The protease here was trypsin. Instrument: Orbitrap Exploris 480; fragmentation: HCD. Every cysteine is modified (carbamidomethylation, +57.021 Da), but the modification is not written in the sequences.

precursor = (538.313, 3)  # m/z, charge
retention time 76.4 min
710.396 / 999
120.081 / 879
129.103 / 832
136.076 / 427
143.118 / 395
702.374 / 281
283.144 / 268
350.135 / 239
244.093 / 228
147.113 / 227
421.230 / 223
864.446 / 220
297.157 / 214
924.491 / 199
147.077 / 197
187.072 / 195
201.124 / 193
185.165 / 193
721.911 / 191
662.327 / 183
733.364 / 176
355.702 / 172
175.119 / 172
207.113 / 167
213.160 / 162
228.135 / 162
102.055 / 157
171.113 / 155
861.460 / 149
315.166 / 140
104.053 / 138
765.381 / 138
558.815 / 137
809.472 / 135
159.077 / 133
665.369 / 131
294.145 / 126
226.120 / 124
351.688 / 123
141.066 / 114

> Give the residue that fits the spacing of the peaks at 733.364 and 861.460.
A gap of 128.096 fits lysine (K), residue mass 128.095.

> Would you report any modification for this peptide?
No reportable modification.

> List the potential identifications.
GILNVAAIKAPGFGER - 0.99

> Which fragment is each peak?
| m/z | ion |
|---|---|
| 102.055 | imm E |
| 120.081 | imm F |
| 143.118 | a2 |
| 171.113 | b2 |
| 175.119 | y1 |
| 226.120 | internal-APG |
| 283.144 | y5++ |
| 558.815 | y11++ |
| 662.327 | y6 |
| 665.369 | y13++ |
| 721.911 | y14++ |
| 733.364 | y7 |
| 861.460 | y8 |

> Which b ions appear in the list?
b2.

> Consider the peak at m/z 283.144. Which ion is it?
What appears at m/z 283.144 is y5++, namely the last 5 residues (GFGER), charge 2+.

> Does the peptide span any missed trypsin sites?
1 found, after K9.